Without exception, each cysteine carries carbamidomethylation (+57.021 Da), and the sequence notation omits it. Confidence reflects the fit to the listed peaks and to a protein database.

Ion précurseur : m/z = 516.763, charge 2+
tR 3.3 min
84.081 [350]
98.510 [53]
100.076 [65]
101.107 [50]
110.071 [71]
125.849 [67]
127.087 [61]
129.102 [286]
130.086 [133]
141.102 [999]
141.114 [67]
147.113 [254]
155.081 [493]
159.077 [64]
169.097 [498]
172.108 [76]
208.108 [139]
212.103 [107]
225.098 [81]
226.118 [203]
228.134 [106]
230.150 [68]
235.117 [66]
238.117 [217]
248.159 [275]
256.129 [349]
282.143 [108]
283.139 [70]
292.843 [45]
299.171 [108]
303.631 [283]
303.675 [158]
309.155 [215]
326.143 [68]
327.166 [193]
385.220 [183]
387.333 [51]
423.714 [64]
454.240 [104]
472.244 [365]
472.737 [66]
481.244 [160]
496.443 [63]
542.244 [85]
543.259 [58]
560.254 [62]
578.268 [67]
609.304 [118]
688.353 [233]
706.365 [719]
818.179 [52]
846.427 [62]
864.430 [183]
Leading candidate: APGTPHSHTK
How sure: very strong, 99%
Alternative assignments: none close
Modifications: none
Elemental formula: C44H69N15O14
Bond coverage: 9 of 9
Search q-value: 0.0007
Protein match: Large ribosomal subunit protein eL18 (RPL18, Q07020)
Order not shown by the fragments: none
Marked peaks:
| m/z | ion |
|---|---|
| 84.081 | imm. K-NH3 |
| 101.107 | imm. K |
| 110.071 | imm. H |
| 127.087 | internal-PG-CO |
| 129.102 | y(1)-H2O |
| 130.086 | y(1)-NH3 |
| 141.102 | a(2) |
| 147.113 | y(1) |
| 155.081 | internal-PG |
| 159.077 | internal-GT |
| 169.097 | b(2) |
| 208.108 | b(3)-H2O |
| 225.098 | internal-HS |
| 226.118 | b(3) |
| 230.150 | y(2)-H2O |
| 235.117 | internal-PH |
| 238.117 | internal-PGT-H2O |
| 248.159 | y(2) |
| 256.129 | internal-PGT |
| 299.171 | a(4) |
| 309.155 | b(4)-H2O |
| 326.143 | internal-SHT |
| 327.166 | b(4) |
| 385.220 | y(3) |
| 423.714 | y(8)-H2O 2+ |
| 454.240 | y(4)-H2O |
| 472.244 | y(4) |
| 472.737 | y(9)-NH3 2+ |
| 481.244 | y(9) 2+ |
| 543.259 | b(6)-H2O |
| 560.254 | internal-PHSHT |
| 609.304 | y(5) |
| 688.353 | y(6)-H2O |
| 706.365 | y(6) |
| 846.427 | y(8)-H2O |
| 864.430 | y(8) |

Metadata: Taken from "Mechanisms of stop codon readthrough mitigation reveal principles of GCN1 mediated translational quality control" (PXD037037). The study covers Caenorhabditis elegans and Homo sapiens. Protease: trypsin. Run on Q Exactive HF, fragmented with HCD.